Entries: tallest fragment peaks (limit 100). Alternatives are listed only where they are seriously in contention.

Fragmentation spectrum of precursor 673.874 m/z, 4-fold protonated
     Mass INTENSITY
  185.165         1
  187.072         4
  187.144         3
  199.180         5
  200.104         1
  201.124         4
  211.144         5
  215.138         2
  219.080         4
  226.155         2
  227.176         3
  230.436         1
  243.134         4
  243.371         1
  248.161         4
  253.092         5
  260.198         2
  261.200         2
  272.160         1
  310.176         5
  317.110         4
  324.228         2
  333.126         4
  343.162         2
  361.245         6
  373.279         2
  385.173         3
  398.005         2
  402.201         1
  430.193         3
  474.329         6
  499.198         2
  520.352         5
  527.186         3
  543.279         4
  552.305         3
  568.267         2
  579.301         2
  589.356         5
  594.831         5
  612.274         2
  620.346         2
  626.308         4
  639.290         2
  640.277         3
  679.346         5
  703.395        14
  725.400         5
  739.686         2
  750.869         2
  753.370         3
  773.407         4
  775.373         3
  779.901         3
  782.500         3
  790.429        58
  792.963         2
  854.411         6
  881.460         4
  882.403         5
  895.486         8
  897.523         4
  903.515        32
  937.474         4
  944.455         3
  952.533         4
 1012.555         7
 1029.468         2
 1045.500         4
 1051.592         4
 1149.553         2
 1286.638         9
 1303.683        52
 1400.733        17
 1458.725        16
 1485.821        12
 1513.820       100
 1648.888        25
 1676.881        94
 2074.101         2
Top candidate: M[Oxidation]ANPKPLAIVHDPLYIISNDLLTK [99%]
Modifications: oxidation on M1
Share of listed intensity explained: 76%
Source protein: Dipeptidyl-peptidase (SAMN05444388_103407, A0A1M5LBB3)
Residues: 503-526
Neutral mass: 2691.467 Da
Stretches of unproven order: M1-A2, P4-I9, T23-K24
Annotated peaks:
int. LT-CO 187.144
int. II-CO 199.180
int. IS 201.124
int. PL 211.144
int. LT 215.138
b(2) 219.080
int. PK 226.155
int. II 227.176
y(2) 248.161
int. HD 253.092
int. SND 317.110
b(3) 333.126
int. NDL 343.162
y(3) 361.245
int. ISND 430.193
y(4) 474.329
y(5) 589.356
b(11)++ 594.831
y(6) 703.395
y(7)-NH3 773.407
y(7) 790.429
b(16)++ 895.486
y(8) 903.515
b(9) 952.533
b(10) 1051.592
b(12) 1303.683
b(13) 1400.733
a(14) 1485.821
b(14) 1513.820
a(15) 1648.888
b(15) 1676.881

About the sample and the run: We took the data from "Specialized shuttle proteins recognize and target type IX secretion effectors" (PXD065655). The material is from Flavobacterium johnsoniae. Experimental condition: strain: CJ1827 (streptomycin-resistant derivative of ATCC 17061); material: cell lysate; medium: Casitone Yeast Extract (CYE); extract: anti-GFP co-immunoprecipitation after DSSO cross-linking. The enzyme used for digestion was trypsin. Recorded on Q Exactive Plus. Processing: isotope clusters collapsed and converted to charge 1; other peaks left as measured.